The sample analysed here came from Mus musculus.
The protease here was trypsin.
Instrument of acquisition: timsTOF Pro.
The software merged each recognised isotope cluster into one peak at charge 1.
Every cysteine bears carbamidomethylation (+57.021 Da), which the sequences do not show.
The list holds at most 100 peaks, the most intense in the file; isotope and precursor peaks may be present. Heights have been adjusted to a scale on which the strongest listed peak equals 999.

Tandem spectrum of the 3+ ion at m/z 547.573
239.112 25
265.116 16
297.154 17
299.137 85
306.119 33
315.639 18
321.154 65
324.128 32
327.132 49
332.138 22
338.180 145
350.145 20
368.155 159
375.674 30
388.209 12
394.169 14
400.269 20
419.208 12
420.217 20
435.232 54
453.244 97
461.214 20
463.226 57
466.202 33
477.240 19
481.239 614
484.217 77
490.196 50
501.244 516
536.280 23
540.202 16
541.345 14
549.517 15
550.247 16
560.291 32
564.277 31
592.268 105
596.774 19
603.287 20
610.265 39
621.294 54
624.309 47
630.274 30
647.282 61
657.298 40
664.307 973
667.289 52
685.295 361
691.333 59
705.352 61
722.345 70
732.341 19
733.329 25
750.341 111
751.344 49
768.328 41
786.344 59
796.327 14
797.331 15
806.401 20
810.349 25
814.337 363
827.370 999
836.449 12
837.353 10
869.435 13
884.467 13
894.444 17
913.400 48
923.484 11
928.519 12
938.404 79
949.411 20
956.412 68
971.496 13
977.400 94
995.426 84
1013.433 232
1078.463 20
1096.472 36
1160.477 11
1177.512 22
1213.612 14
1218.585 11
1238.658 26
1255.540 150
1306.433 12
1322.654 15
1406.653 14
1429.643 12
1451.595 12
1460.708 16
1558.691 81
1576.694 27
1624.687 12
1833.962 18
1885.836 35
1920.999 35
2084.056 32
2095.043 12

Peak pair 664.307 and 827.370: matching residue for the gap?
The gap comes to 163.063. The residue that fits is tyrosine (Y), residue mass 163.063.

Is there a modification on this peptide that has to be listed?
Yes. On the peptide: oxidation on M5.

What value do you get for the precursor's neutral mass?
Subtract 1.00728 from the m/z and multiply the result by 3: 1639.697 Da.

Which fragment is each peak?
827.37 [y5]; 664.31 [y4]; 481.24 [b4]; 501.24 [y3]; 814.34 [b7]; 685.30 [b6]; 1013.43 [y7]; 368.16 [b3]; 1255.54 [y9-H2O]; 338.18 [y2]; 750.34 [b7-CH4SO]; 453.24 [a4]; 977.40 [b8]; 299.14 [int. YY-CO]; 995.43 [y7-H2O]; 938.40 [y6-H2O]; 484.22 [y3-NH3]; 956.41 [y6]; 321.15 [y2-NH3]; 647.28 [y4-NH3]; 786.34 [a7]; 463.23 [b4-H2O]; 621.29 [b6-CH4SO]; 667.29 [b6-H2O]; 490.20 [int. YYY]; 327.13 [int. YY]; 751.34 [b7-CH4SO iso1]; 913.40 [b8-CH4SO]; 657.30 [a6]; 610.27 [b5-H2O]; 1096.47 [y8-CH4SO]; 564.28 [b5-CH4SO]; 239.11 [b2]; 810.35 [y5-NH3]; 949.41 [a8]; 350.15 [b3-H2O]; 796.33 [b7-H2O]; 1160.48 [y8]

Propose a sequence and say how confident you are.
HTELM[Oxidation]GEYYYYR
Match probability: 99%
Runners-up: n/a

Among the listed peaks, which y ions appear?
y2, y3, y4, y5, y6, y7 and y8.